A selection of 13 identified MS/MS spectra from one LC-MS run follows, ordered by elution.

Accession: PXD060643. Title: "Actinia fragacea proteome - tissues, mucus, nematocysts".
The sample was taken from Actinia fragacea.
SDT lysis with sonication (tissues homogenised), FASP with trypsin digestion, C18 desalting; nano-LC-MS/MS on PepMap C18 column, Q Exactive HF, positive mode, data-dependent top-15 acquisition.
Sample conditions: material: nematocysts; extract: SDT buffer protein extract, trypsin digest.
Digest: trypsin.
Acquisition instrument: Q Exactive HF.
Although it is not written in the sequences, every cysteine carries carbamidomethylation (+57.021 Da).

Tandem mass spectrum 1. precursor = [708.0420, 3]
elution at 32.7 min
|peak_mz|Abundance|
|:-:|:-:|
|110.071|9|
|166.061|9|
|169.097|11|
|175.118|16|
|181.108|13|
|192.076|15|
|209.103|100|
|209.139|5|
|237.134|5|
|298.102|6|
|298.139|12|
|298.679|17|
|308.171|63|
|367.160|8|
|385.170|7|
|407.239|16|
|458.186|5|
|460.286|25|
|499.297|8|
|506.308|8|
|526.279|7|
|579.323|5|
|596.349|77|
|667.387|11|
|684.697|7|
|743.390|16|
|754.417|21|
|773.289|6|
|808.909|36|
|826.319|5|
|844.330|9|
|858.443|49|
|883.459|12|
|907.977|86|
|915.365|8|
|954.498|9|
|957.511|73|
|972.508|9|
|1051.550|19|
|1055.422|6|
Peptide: AHVVVMAATNRPNSVDTALR (0.90)
Modifications: none; Monoisotopic mass: 2121.1113 Da; Bond coverage: 8 of 19; Protein match: vesicle-fusing ATPase (LOC116302752, A0A6P8IMB3); Residues whose order the peaks leave open: A1-H2, A7-R11, P12-D16, T17-L19
Fragment ions: Imm-H = 110.071, y1+ = 175.118, a2+ = 181.108, b2+ = 209.103, internal-HV-CO = 209.139, internal-HV = 237.134, b3+ = 308.171, b4+ = 407.239, y4+ = 460.286, b5+ = 506.308, y14++ = 743.390, y15++ = 808.909, y16++ = 858.443, y17++ = 907.977, y9-H2O+ = 954.498, y18++ = 957.511, y9+ = 972.508

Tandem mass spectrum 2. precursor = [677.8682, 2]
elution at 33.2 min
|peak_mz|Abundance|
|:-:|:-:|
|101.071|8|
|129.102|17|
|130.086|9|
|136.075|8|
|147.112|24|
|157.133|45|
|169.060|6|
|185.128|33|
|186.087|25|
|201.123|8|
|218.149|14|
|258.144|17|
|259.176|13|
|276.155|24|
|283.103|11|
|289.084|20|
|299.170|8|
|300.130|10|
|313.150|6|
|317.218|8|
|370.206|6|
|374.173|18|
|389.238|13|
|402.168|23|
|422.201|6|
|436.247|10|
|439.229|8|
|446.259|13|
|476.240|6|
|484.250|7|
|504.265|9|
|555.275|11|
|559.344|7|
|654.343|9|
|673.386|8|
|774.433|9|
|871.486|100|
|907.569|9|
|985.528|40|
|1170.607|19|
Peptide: ALGQNPTNIEVAK (0.99)
Modifications: none; Monoisotopic mass: 1353.7252 Da; Bond coverage: 10 of 12; Protein match: Myosin-2 essential light chain-like (LOC116290646, A0A6P8HLU3); Residues whose order the peaks leave open: A1-L2, G3-Q4
Fragment ions: Imm-Q = 101.071, y1-H2O+ = 129.102, y1-NH3+ = 130.086, y1+ = 147.112, a2+ = 157.133, b2+ = 185.128, internal-GQ = 186.087, y2-NH3+ = 201.123, y2+ = 218.149, internal-LGQ = 299.170, internal-GQN = 300.130, internal-NPT = 313.150, y3+ = 317.218, b4+ = 370.206, y8++ = 436.247, y4+ = 446.259, b5+ = 484.250, internal-PTNIE = 555.275, y5+ = 559.344, internal-PTNIEV = 654.343, y6+ = 673.386, y7+ = 774.433, y8+ = 871.486, y9+ = 985.528, y11+ = 1170.607

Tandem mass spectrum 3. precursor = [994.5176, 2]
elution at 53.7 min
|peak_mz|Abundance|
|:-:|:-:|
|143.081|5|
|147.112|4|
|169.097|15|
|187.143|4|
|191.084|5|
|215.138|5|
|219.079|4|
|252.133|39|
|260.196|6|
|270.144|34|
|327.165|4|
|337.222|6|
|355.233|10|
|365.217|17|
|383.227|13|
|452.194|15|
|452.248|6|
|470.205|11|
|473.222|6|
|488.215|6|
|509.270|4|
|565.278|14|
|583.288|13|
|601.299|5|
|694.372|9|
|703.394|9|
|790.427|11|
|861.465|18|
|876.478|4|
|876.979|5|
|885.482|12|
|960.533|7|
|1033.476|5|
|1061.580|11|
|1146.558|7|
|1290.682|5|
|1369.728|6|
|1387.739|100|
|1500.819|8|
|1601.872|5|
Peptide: TLEEIQKLDAEDESLVR (0.90)
Modifications: none; Monoisotopic mass: 1987.0110 Da; Bond coverage: 4 of 16; Protein match: Rho GDP-dissociation inhibitor 3 (LOC116295375, A0A6P8HUR1); Residues whose order the peaks leave open: T1-L2, I5-K7, D9-R17
Fragment ions: a2+ = 187.143, b2+ = 215.138, b4+ = 473.222, y10-NH3++ = 565.278, y9+ = 1033.476, y10+ = 1146.558

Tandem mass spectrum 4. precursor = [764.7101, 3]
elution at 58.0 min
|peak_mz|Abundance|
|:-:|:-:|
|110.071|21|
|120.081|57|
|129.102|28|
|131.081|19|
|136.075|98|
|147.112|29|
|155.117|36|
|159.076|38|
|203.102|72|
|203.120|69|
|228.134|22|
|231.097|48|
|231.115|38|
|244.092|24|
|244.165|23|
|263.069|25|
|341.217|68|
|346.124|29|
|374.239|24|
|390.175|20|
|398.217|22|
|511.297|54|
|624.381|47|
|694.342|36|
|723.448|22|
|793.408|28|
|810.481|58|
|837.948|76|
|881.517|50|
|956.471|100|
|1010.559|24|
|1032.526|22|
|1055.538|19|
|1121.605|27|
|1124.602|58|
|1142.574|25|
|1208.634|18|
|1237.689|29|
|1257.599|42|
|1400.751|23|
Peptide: TEDM[Oxidation]ANLTYLNEASVIHNLK (0.99)
Modifications: oxidation on M4; Monoisotopic mass: 2291.1104 Da; Bond coverage: 13 of 19; Protein match: Myosin heavy chain, striated muscle-like isoform X1 (LOC116299520, A0A6P8IE54); Residues whose order the peaks leave open: T1-E2, M4-T8, N18-L19
Fragment ions: Imm-H = 110.071, y1-H2O+ = 129.102, internal-AS-CO = 131.081, Imm-Y = 136.075, y1+ = 147.112, internal-AS = 159.076, a2+ = 203.102, internal-NL = 228.134, b2+ = 231.097, internal-NE = 244.092, internal-DM[Oxidation] = 263.069, b3+ = 346.124, y3+ = 374.239, y4+ = 511.297, y5+ = 624.381, y6+ = 723.448, y7+ = 810.481, y8+ = 881.517, y9+ = 1010.559, y10+ = 1124.602, y11+ = 1237.689, y12+ = 1400.751

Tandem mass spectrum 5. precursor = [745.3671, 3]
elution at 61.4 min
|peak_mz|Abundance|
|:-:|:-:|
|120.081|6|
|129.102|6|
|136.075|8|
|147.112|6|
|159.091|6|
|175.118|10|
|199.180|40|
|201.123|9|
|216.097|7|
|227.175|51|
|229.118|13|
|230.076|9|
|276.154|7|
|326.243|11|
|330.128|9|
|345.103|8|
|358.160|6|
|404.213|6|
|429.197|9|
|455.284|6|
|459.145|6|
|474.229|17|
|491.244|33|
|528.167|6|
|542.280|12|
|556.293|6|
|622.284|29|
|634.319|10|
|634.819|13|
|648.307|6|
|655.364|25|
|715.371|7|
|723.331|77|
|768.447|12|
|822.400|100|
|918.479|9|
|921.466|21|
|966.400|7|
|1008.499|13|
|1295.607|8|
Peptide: LLVEEAINDDNSVVTMSQEK (0.99)
Modifications: none; Monoisotopic mass: 2233.0784 Da; Bond coverage: 14 of 19; Protein match: vesicle-fusing ATPase (LOC116302752, A0A6P8IMB3); Residues whose order the peaks leave open: E5-A6, N8-N11
Fragment ions: y1-H2O+ = 129.102, y1+ = 147.112, a2+ = 199.180, internal-VT = 201.123, internal-SQ = 216.097, b2+ = 227.175, internal-VE = 229.118, internal-ND = 230.076, y2+ = 276.154, b3+ = 326.243, internal-EEA = 330.128, internal-NDD = 345.103, internal-VEE = 358.160, y3+ = 404.213, internal-VEEA = 429.197, b4+ = 455.284, internal-NDDN = 459.145, y4+ = 491.244, y5+ = 622.284, b6+ = 655.364, y6+ = 723.331, b7+ = 768.447, y7+ = 822.400, y8+ = 921.466, y9+ = 1008.499, b12-H2O+ = 1295.607

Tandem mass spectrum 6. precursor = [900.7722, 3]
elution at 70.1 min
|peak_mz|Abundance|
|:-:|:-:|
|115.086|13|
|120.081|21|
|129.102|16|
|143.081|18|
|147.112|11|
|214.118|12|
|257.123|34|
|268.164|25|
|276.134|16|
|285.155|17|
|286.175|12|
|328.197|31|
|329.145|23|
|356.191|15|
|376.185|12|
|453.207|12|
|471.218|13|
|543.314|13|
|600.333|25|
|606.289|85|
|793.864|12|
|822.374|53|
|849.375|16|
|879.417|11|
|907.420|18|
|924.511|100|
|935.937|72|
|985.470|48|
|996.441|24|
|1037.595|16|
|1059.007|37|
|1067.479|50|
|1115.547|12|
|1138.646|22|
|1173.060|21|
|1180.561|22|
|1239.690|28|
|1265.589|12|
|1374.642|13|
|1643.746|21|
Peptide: AAGGVDLFVGGIGPDGHIAFNEPGSSMK (0.99)
Modifications: none; Monoisotopic mass: 2699.3014 Da; Bond coverage: 17 of 27; Protein match: Glucosamine-6-phosphate isomerase (LOC116307094, A0A6P8J7L0); Residues whose order the peaks leave open: G11-I12, P14-D15, G16-H17, N21-E22, P23-M27
Fragment ions: a2+ = 115.086, Imm-F = 120.081, y1-H2O+ = 129.102, b2+ = 143.081, y1+ = 147.112, internal-GGV = 214.118, b4+ = 257.123, internal-IGP = 268.164, internal-AGGV = 285.155, a5+ = 328.197, internal-GGVD = 329.145, b5+ = 356.191, internal-DLF = 376.185, b6-H2O+ = 453.207, b6+ = 471.218, y6+ = 606.289, y15++ = 793.864, y16++ = 822.374, y8+ = 849.375, y18++ = 907.420, y19++ = 935.937, y20++ = 985.470, y9+ = 996.441, y21++ = 1059.007, y10+ = 1067.479, y22++ = 1115.547, y23++ = 1173.060, y11+ = 1180.561, y13+ = 1374.642, y16+ = 1643.746
Another precursor seems to contribute: VSVFQTTLPNIGPGELK/2 at m/z 900.50, with b3+ = 286.175, y5+ = 543.314, y6+ = 600.333, y9+ = 924.511, y10+ = 1037.595, y11+ = 1138.646, y12+ = 1239.690

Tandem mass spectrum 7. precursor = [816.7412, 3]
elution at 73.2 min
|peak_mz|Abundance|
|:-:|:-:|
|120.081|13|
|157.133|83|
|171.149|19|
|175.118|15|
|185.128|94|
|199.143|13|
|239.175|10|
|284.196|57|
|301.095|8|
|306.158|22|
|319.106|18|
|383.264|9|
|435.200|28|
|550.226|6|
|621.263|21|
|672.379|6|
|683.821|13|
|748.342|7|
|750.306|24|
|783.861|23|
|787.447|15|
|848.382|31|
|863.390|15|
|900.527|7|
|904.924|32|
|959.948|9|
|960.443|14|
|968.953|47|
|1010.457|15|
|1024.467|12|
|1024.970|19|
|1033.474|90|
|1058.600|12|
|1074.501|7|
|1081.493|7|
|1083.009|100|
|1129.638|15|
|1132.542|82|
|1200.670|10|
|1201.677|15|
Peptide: AIVVEQLEAEREAFLEADEMR (0.99)
Modifications: none; Monoisotopic mass: 2447.2002 Da; Bond coverage: 18 of 20; Protein match: Myosin-10-like (LOC116307794, A0A6P8J216); Residues whose order the peaks leave open: A1-I2, R11-E12
Fragment ions: Imm-F = 120.081, a2+ = 157.133, internal-VV-CO = 171.149, y1+ = 175.118, b2+ = 185.128, internal-VV = 199.143, b3+ = 284.196, y2+ = 306.158, b4+ = 383.264, y3+ = 435.200, y4+ = 550.226, y5+ = 621.263, y11++ = 683.821, y12++ = 748.342, y6+ = 750.306, y13++ = 783.861, y14++ = 848.382, y7+ = 863.390, y15++ = 904.924, y16-H2O++ = 959.948, y16-NH3++ = 960.443, y16++ = 968.953, y8+ = 1010.457, y17-H2O++ = 1024.467, y17-NH3++ = 1024.970, y17++ = 1033.474, y18-NH3++ = 1074.501, y9+ = 1081.493, y18++ = 1083.009, y19++ = 1132.542

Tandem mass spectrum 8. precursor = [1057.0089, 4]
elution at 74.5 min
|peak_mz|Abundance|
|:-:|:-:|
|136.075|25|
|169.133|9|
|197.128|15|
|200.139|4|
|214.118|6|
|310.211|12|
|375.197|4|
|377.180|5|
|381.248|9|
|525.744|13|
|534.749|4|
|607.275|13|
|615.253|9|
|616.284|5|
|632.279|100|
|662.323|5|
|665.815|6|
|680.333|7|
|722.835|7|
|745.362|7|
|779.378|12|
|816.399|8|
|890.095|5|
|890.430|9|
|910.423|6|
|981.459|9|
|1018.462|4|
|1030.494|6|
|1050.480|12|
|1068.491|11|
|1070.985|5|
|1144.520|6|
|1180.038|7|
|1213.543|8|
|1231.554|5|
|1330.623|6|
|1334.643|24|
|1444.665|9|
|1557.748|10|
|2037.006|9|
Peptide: IDHQSVTEASYVNIPVIAFCNTDSPLSHVDVAIPCNNK (0.90)
Modifications: only the fixed ones; Monoisotopic mass: 4224.0256 Da; Bond coverage: 16 of 37; Protein match: Small ribosomal subunit protein uS2 (LOC116294281, A0A6P8HMW0); Residues whose order the peaks leave open: I1-V6, T7-E8, P15-I17, C20-V29, D30-V31, P34-C35, N36-K38
Fragment ions: Imm-Y = 136.075, internal-PV-CO = 169.133, internal-PV = 197.128, internal-VN = 214.118, internal-IPV = 310.211, y3+ = 375.197, internal-YVN = 377.180, internal-PVIA = 381.248, b10-H2O++ = 525.744, b10++ = 534.749, b11-H2O++ = 607.275, y5-NH3+ = 615.253, b11++ = 616.284, y5+ = 632.279, b6-H2O+ = 662.323, b12++ = 665.815, b6+ = 680.333, b13++ = 722.835, y6+ = 745.362, b14++ = 779.378, y7+ = 816.399, y24+++ = 890.095, y24+++ iso1 = 890.430, b8+ = 910.423, b9+ = 981.459, y9+ = 1030.494, b10-H2O+ = 1050.480, b10+ = 1068.491, y19++ = 1070.985, y20++ = 1144.520, y21++ = 1180.038, b11-H2O+ = 1213.543, b11+ = 1231.554, b12+ = 1330.623, y24++ = 1334.643, b13+ = 1444.665, b14+ = 1557.748

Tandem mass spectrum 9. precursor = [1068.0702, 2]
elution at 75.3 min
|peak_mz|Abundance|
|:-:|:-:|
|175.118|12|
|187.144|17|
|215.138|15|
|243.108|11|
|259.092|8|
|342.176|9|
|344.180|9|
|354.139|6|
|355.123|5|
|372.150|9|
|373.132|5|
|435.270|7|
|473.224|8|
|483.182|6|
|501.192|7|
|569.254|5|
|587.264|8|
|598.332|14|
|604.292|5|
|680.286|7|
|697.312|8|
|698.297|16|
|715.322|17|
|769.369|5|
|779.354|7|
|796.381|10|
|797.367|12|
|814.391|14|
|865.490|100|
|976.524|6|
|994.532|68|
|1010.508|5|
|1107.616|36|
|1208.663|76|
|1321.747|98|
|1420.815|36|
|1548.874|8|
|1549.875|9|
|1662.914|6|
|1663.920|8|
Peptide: TLEENQVLTIEPGIYFIR (0.99)
Modifications: none; Monoisotopic mass: 2134.1310 Da; Bond coverage: 13 of 17; Protein match: Xaa-Pro dipeptidase (LOC116293104, A0A6P8HKP6); Residues whose order the peaks leave open: T1-L2, P12-I14, F16-I17
Fragment ions: y1+ = 175.118, a2+ = 187.144, b2+ = 215.138, internal-NQ = 243.108, internal-EE = 259.092, internal-NQV = 342.176, b3+ = 344.180, internal-ENQ-H2O = 354.139, internal-EEN-H2O = 355.123, internal-ENQ = 372.150, internal-EEN = 373.132, y3+ = 435.270, b4+ = 473.224, internal-EENQ = 501.192, b5-H2O+ = 569.254, b5+ = 587.264, y4+ = 598.332, b6-H2O+ = 697.312, b6-NH3+ = 698.297, b6+ = 715.322, b7-H2O+ = 796.381, b7-NH3+ = 797.367, b7+ = 814.391, y7+ = 865.490, y8-H2O+ = 976.524, y8+ = 994.532, b9-H2O+ = 1010.508, y9+ = 1107.616, y10+ = 1208.663, y11+ = 1321.747, y12+ = 1420.815, y13+ = 1548.874, y13+ iso1 = 1549.875, y14+ = 1662.914, y14+ iso1 = 1663.920

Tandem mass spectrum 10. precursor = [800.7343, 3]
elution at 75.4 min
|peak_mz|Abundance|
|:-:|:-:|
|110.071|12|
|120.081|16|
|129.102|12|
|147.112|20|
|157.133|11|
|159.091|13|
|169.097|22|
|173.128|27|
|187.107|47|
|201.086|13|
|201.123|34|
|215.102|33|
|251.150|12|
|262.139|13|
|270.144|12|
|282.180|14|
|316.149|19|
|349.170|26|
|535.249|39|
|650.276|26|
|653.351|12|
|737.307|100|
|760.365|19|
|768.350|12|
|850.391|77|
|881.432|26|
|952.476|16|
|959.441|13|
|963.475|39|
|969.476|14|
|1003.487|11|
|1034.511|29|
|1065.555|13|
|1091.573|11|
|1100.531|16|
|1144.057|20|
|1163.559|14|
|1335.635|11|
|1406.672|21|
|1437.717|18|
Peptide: ISDDTVLHIATAEALISDWSDK (0.99)
Modifications: none; Monoisotopic mass: 2399.1856 Da; Bond coverage: 16 of 21; Protein match: ADP-ribosylhydrolase ARH1 (LOC116298878, A0A6P8I7S4); Residues whose order the peaks leave open: D4-H8, T11-A12
Fragment ions: Imm-H = 110.071, y1-H2O+ = 129.102, y1+ = 147.112, Imm-W = 159.091, a2+ = 173.128, internal-AE = 201.086, b2+ = 201.123, internal-LH = 251.150, y2+ = 262.139, b3+ = 316.149, y3+ = 349.170, y4+ = 535.249, y5+ = 650.276, y6+ = 737.307, y7+ = 850.391, b8+ = 881.432, y8+ = 963.475, y9+ = 1034.511, b10+ = 1065.555, y20++ = 1100.531, y21++ = 1144.057, y10+ = 1163.559, y12+ = 1335.635, y13+ = 1406.672, b14+ = 1437.717

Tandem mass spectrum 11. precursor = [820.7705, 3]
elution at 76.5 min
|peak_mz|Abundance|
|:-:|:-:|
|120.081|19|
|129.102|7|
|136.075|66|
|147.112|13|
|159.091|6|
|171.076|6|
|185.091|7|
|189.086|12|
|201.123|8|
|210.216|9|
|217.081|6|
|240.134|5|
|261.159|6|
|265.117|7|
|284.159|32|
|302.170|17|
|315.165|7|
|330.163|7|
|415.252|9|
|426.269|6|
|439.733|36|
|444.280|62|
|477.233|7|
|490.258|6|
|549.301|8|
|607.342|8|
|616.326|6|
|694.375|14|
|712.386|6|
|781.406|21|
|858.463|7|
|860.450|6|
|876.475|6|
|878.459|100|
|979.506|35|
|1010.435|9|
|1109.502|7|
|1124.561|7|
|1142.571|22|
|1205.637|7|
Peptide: STLLNSLFLTDLYTPSSYPSIK (0.99)
Modifications: none; Monoisotopic mass: 2459.2836 Da; Bond coverage: 14 of 21; Protein match: Septin (LOC116306963, A0A6P8IZJ3); Residues whose order the peaks leave open: S1-T2, N5-S6, L7-F8, L9-D11, P19-I21
Fragment ions: Imm-F = 120.081, y1-H2O+ = 129.102, Imm-Y = 136.075, y1+ = 147.112, b2-H2O+ = 171.076, internal-PS = 185.091, b2+ = 189.086, internal-SL = 201.123, internal-TD = 217.081, internal-LF = 261.159, internal-YT = 265.117, b3-H2O+ = 284.159, b3+ = 302.170, internal-LNS = 315.165, internal-LTD = 330.163, b4+ = 415.252, y4-H2O+ = 426.269, y8++ = 439.733, y4+ = 444.280, internal-FLTD = 477.233, y9++ = 490.258, y5+ = 607.342, b6+ = 616.326, y6+ = 694.375, b7-NH3+ = 712.386, y7+ = 781.406, b8-H2O+ = 858.463, y8-H2O+ = 860.450, b8+ = 876.475, y8+ = 878.459, y9+ = 979.506, y10-H2O+ = 1124.561, y10+ = 1142.571, b11+ = 1205.637

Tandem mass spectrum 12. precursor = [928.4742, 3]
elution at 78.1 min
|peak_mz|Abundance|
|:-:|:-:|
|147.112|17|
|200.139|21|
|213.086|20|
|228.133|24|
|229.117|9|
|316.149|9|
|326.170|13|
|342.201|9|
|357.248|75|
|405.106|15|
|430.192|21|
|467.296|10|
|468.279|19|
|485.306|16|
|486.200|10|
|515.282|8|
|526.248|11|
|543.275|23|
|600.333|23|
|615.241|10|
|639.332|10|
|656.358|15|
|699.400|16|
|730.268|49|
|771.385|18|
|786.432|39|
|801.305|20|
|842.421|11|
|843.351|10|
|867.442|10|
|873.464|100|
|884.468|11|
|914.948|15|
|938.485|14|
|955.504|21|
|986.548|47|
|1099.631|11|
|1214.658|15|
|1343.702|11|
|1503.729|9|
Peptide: NLSDLIDLAPDLCEDLLSSVDQPLK (0.99)
Modifications: only the fixed ones; Monoisotopic mass: 2782.3946 Da; Bond coverage: 19 of 24; Protein match: F-actin-capping protein subunit beta (LOC116303685, A0A6P8IPY4); Residues whose order the peaks leave open: N1-L2, S3-D4, P10-L12, P23-L24
Fragment ions: y1+ = 147.112, a2+ = 200.139, internal-PD = 213.086, b2+ = 228.133, internal-DL = 229.117, internal-LSD = 316.149, internal-PDL = 326.170, internal-DLI = 342.201, y3+ = 357.248, internal-CED = 405.106, b4+ = 430.192, y4-H2O+ = 467.296, y4-NH3+ = 468.279, y4+ = 485.306, internal-PDLC = 486.200, a5+ = 515.282, b5-NH3+ = 526.248, b5+ = 543.275, y5+ = 600.333, internal-PDLCE = 615.241, b6-NH3+ = 639.332, b6+ = 656.358, y6+ = 699.400, internal-PDLCED = 730.268, b7+ = 771.385, y7+ = 786.432, b8-NH3+ = 867.442, y8+ = 873.464, b8+ = 884.468, y16++ = 914.948, b9-NH3+ = 938.485, b9+ = 955.504, y9+ = 986.548, y10+ = 1099.631, y11+ = 1214.658, y12+ = 1343.702, y13+ = 1503.729

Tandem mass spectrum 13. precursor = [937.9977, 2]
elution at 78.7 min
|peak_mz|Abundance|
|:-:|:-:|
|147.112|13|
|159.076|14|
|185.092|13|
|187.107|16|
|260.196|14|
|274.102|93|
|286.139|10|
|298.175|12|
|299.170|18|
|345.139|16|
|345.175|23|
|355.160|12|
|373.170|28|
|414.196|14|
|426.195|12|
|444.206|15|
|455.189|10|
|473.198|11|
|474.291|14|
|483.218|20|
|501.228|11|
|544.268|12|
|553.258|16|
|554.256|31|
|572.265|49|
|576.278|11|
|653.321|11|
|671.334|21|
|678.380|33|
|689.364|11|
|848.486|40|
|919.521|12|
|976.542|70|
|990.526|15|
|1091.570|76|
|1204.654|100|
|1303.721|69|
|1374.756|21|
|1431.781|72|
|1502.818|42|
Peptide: SADVAGAVIDGAGLGFDVLK (0.99)
Modifications: none; Monoisotopic mass: 1873.9785 Da; Bond coverage: 15 of 19; Residues whose order the peaks leave open: S1-A2, G13-L14, G15-F16, D17-V18
Fragment ions: y1+ = 147.112, b2+ = 159.076, y2+ = 260.196, b3+ = 274.102, internal-ADV = 286.139, internal-VAGA = 299.170, a4+ = 345.175, b4-H2O+ = 355.160, b4+ = 373.170, b5-H2O+ = 426.195, b5+ = 444.206, y4+ = 474.291, b6-H2O+ = 483.218, b6+ = 501.228, a7+ = 544.268, b7-H2O+ = 554.256, b7+ = 572.265, b8-H2O+ = 653.321, b8+ = 671.334, y6+ = 678.380, y8+ = 848.486, y9+ = 919.521, y10+ = 976.542, y11+ = 1091.570, y12+ = 1204.654, y13+ = 1303.721, y14+ = 1374.756, y15+ = 1431.781, y16+ = 1502.818